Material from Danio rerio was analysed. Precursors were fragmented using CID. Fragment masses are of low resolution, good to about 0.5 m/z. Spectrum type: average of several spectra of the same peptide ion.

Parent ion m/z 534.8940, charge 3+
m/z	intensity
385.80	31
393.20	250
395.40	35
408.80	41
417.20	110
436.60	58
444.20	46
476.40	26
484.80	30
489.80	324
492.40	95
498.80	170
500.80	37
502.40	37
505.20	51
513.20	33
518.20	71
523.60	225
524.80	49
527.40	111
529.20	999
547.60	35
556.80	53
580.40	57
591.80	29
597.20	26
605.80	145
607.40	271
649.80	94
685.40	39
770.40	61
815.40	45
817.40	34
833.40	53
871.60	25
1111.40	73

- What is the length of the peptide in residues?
  Residue count: 13.

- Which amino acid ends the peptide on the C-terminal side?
  R, arginine.

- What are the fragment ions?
  385.80 is y6++ | 393.20 is y3+ | 417.20 is b7++ | 444.20 is b4+ | 489.80 is b8-H2O++ | 492.40 is y4+ | 498.80 is b8++ | 529.20 is p-H2O+++ | 580.40 is y9++ | 605.80 is b10++ | 607.40 is y5+ | 770.40 is y6+ | 815.40 is b7-H2O+ | 833.40 is b7+ | 1111.40 is b9+

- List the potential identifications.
  WGAEC[Carbamidomethyl]QTYDVSMR
Match confidence: high
Alternative assignments: none close

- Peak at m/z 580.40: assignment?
  The m/z 580.40 peak is y9++, meaning the last 9 residues (CQTYDVSMR), charge 2+.